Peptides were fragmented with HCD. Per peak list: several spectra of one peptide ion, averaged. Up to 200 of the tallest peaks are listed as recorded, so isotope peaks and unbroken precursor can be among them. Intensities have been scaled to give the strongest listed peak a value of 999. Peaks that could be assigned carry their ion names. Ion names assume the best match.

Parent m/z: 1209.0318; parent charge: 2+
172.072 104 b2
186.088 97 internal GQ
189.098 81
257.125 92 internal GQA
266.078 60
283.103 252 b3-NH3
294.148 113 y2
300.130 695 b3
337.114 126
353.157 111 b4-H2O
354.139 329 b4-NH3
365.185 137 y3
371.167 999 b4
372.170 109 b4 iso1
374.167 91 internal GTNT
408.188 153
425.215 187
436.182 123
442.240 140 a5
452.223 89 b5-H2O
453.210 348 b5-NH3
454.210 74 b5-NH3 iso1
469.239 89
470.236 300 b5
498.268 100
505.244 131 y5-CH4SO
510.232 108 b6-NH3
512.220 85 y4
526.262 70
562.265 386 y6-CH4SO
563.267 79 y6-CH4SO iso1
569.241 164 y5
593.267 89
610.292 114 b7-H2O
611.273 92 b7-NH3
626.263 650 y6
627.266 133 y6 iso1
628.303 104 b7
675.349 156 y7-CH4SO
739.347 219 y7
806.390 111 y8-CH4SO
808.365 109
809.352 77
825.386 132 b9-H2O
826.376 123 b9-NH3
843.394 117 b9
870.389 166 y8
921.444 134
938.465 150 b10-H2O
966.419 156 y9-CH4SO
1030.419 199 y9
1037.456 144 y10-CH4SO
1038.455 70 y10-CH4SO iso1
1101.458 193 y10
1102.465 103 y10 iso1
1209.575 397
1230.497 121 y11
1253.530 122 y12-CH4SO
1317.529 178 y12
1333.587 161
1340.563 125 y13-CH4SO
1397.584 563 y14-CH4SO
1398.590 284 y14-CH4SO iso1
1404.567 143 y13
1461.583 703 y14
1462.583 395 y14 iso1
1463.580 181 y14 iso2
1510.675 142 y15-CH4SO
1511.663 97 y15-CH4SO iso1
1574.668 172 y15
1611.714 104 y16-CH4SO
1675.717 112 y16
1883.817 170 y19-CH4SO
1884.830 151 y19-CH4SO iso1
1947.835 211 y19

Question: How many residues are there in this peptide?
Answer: Residues: 24.

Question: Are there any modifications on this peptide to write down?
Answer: The answer is yes: carbamidomethylation on C16, oxidation on M21 and oxidation on M23.

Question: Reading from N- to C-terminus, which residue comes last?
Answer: Lysine, K.

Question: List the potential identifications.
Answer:
#1 NGQAVGTNTIGSSEAC[Carbamidomethyl]MLGGM[Oxidation]AM[Oxidation]K - very strong, 99%

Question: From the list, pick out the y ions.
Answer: y2, y3, y4, y5, y6, y7, y8, y9, y10, y11, y12, y13, y14, y15, y16 and y19.

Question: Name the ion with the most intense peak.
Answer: The ion b4 accounts for m/z 371.167: the first 4 residues (NGQA), charge 1+.